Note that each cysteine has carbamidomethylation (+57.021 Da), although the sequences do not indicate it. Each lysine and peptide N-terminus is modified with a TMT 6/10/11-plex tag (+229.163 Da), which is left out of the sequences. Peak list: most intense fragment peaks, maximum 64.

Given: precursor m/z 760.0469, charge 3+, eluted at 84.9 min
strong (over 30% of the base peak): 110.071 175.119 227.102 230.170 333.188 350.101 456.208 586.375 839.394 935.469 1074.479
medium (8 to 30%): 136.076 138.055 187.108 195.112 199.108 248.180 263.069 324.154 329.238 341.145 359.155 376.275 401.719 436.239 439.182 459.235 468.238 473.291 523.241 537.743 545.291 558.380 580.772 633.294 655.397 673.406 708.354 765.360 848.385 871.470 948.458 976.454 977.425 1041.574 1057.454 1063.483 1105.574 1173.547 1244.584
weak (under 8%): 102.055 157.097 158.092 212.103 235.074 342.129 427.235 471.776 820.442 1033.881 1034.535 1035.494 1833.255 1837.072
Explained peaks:
175.119  y1+
333.188  y3+
633.294  y6+
848.385  y8+
977.425  y9+
1074.479  y10+
537.743  y10++
1173.547  y11+
1244.584  y12+
329.238  b1+
473.291  b3+
586.375  b4+
673.406  b5+
820.442  b6+
935.469  b7+
1034.535  b8+
1105.574  b9+
158.092  y1-NH3+
1057.454  y10-NH3+
655.397  b5-H2O+
871.470  b7-CH4SO+
1041.574  b9-CH4SO+
558.380  a4+
199.108  internal-PE-CO
227.102  internal-PE
235.074  internal-SM(ox)
263.069  internal-M(ox)D
341.145  internal-PEN
350.101  internal-SM(ox)D
102.055  immonium E
230.170  whole tag
Best candidate: VSGISM(ox)DVAVPENTGQDSAR
P(correct): 0.99
Modified residues: oxidation on M6
Chemical formula: C90[13C]4H157N26[15N]O36S
Calculated mass: 2277.1110 Da
Error: +3.5 ppm
Explained intensity: 59%
Bonds covered: 14 of 19
Stretches of unproven order: S2-G3, N13-T14, G15-D17, S18-A19

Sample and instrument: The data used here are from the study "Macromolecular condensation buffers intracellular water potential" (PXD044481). Derived from Mus musculus. The proteins underwent trypsin digestion. Instrument = Q Exactive; fragmentation = HCD.